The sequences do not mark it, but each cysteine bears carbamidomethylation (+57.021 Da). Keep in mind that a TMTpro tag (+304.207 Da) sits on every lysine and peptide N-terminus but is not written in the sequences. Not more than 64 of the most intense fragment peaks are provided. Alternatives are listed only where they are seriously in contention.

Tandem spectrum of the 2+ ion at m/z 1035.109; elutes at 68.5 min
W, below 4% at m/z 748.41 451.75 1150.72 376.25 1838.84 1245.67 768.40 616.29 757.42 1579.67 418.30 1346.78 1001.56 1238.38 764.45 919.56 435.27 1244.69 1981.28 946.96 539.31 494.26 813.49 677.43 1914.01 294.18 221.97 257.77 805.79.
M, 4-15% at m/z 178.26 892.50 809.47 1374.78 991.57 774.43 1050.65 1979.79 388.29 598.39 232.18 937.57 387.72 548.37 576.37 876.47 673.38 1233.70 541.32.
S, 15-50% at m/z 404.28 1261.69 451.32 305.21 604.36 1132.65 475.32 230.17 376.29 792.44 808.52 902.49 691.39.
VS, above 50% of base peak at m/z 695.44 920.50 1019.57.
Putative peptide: VAESTQVLELPFK
Confidence: confident
Other contenders: none close
Modified residues: only the fixed ones; Elemental formula: C83[13C]14H159N17[15N]4O27; Backbone bonds with an ion: 12 of 12; Protein: Antithrombin-III (SERPINC1, P41361); Residues: 296-308; Species: Bos taurus; Precursor neutral mass: 2068.203 Da
Explained peaks:
mz,ion
305.21,intact tag
376.29,a1
404.28,b1
451.32,y1
475.32,b2
576.37,a3
598.39,y2
604.36,b3
673.38,b4-H2O
677.43,y3-H2O
691.39,b4
695.44,y3
764.45,a5
774.43,b5-H2O
792.44,b5
808.52,y4
892.50,a6
902.49,b6-H2O
919.56,y5-H2O
920.50,b6
937.57,y5
991.57,a7
1001.56,b7-H2O
1019.57,b7
1050.65,y6
1132.65,b8
1233.70,a9
1261.69,b9
1346.78,a10
1374.78,b10

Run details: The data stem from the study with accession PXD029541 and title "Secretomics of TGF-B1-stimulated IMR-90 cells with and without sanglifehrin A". Sample organism: Homo sapiens. Sample conditions: strain: IMR-90; material: lung fibroblast culture supernatant (secretome); method: TMT multiplexed, Orbitrap Fusion Lumos; extract: tryptic peptides. For digestion, trypsin was used.